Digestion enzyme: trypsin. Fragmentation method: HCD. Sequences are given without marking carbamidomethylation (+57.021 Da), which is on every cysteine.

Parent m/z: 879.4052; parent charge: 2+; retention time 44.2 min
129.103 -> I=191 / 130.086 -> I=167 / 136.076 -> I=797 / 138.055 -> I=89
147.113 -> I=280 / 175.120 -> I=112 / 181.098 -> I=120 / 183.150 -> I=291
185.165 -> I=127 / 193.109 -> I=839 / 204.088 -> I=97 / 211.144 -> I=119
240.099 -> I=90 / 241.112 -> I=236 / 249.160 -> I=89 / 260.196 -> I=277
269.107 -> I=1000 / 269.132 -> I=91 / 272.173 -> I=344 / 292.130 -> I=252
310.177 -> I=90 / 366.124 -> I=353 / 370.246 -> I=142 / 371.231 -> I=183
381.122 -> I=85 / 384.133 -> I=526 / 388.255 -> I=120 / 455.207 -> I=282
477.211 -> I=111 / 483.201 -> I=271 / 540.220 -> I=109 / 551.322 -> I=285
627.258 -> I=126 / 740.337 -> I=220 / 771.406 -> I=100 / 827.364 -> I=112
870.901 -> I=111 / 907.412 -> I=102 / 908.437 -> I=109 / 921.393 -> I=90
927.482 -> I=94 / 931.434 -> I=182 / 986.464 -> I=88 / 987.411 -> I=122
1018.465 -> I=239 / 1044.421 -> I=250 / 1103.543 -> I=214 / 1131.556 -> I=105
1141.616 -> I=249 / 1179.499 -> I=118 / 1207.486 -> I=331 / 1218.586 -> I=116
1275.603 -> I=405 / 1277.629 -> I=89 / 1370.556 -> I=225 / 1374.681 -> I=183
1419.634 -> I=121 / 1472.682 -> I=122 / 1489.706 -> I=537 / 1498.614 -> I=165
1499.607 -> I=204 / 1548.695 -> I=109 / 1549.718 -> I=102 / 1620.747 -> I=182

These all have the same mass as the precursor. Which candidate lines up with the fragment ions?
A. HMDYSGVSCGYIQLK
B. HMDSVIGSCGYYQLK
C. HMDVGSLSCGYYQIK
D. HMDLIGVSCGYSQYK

Final answer: C, HMDVGSLSCGYYQIK. Series b and y, matched ions: 10 for A, 19 for B, 25 for C and 7 for D.

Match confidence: high
Peak identities: 129.103 (y1-H2O); 130.086 (y1-NH3); 136.076 (imm. Y); 147.113 (y1); 241.112 (a2); 260.196 (y2); 269.107 (b2); 292.130 (internal-YQ); 366.124 (b3-H2O); 370.246 (y3-H2O); 371.231 (y3-NH3); 381.122 (internal-CGY); 384.133 (b3); 388.255 (y3); 455.207 (a4); 483.201 (b4); 540.220 (b5); 551.322 (y4); 627.258 (b6); 740.337 (b7); 771.406 (y6); 827.364 (b8); 870.901 (p-NH3++); 931.434 (y7); 987.411 (b9); 1018.465 (y8); 1044.421 (b10); 1131.556 (y9); 1179.499 (a11); 1207.486 (b11); 1218.586 (y10); 1275.603 (y11); 1370.556 (b12); 1374.681 (y12); 1472.682 (y13-NH3); 1489.706 (y13); 1498.614 (b13); 1499.607 (b13 iso1); 1620.747 (y14)